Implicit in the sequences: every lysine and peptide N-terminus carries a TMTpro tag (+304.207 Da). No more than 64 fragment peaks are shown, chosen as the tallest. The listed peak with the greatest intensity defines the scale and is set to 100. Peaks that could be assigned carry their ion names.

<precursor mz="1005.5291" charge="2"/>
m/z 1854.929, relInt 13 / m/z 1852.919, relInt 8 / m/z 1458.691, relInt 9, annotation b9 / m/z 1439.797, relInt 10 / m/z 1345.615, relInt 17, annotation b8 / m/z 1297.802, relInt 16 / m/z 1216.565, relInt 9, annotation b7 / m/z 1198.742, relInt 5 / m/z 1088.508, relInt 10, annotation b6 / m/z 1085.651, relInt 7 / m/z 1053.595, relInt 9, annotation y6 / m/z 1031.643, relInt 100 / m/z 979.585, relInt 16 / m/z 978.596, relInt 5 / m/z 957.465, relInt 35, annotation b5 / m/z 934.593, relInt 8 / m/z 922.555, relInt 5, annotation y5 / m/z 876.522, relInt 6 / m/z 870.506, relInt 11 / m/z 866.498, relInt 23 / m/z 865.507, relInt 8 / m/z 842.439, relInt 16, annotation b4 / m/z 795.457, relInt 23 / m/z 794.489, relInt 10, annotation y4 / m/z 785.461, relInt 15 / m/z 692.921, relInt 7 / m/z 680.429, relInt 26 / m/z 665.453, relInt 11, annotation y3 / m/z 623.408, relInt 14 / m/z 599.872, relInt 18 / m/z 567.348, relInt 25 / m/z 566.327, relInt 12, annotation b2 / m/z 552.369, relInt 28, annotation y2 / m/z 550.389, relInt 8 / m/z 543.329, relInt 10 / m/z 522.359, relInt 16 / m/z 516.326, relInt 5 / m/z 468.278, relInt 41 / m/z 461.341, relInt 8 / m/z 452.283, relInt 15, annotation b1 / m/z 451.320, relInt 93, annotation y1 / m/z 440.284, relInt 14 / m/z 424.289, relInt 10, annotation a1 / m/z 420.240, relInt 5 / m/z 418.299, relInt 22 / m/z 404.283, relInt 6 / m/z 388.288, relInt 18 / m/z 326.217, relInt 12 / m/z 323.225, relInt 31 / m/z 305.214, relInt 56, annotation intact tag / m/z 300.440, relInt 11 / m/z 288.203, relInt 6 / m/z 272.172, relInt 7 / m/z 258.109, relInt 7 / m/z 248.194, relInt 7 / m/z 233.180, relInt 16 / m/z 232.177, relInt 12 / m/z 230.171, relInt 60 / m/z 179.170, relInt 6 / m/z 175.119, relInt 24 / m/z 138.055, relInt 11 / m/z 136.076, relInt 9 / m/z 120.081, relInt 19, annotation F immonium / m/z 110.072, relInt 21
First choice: FNFEDMQEITK
Confidence in the match: 99%
Close rivals: none found
Formula: C78[13C]14H142N16[15N]4O27S
Theoretical neutral mass: 2009.0425 Da
Precursor mass error: +0.6 ppm
Explained intensity: 32%
Taxon: Homo sapiens
Specificity: one end was not made by the enzyme

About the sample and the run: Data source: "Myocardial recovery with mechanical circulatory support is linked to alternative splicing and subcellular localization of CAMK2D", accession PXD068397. The sample analysed here came from Homo sapiens. Proteins were proteolysed with trypsin. These spectra were measured on Q Exactive HF-X. The software merged each recognised isotope cluster into one peak at charge 1.